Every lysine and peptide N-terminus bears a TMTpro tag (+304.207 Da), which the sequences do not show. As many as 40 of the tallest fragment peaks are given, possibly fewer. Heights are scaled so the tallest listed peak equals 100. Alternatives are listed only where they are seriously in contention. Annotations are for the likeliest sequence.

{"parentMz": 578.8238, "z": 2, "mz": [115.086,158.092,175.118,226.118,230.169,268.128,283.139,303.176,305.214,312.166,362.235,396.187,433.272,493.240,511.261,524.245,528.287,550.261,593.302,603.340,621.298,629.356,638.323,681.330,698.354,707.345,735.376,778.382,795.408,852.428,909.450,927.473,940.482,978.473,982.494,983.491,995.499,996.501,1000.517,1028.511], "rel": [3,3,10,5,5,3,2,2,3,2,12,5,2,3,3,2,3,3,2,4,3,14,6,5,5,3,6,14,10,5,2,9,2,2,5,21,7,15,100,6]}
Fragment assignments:
y_1 +R 175.118
y_3 +GA 303.176
y_5 +PQ 528.287
y_7 +P(+15.99)G 698.354
y_8 +P 795.408
b_1 +G 362.235
b_4 +PP(+15.99)G 629.356
y_1-NH3 158.092
y_5-NH3 511.261
y_7-NH3 681.330
y_8-NH3 778.382
int. PP(+15.99)G 268.128
int. GPQ 283.139
int. P(+15.99)GPQ 396.187
int. PP(+15.99)GPQ 493.240
int. P(+15.99)GPQGA 524.245
int. PP(+15.99)GPQG 550.261
intact tag 305.214
Call: GPP(+15.99)GPQGAR, fair
Measured neutral mass: 1155.633 Da

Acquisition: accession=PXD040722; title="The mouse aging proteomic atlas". The sample comes from Mus musculus. Conditions of this sample: strain: C57BL/6J; genotype: wild type; mixed in run: ages 6, 15, 24 and 30 months. The digesting enzyme was trypsin. What were the spectra measured on? Orbitrap Fusion Lumos.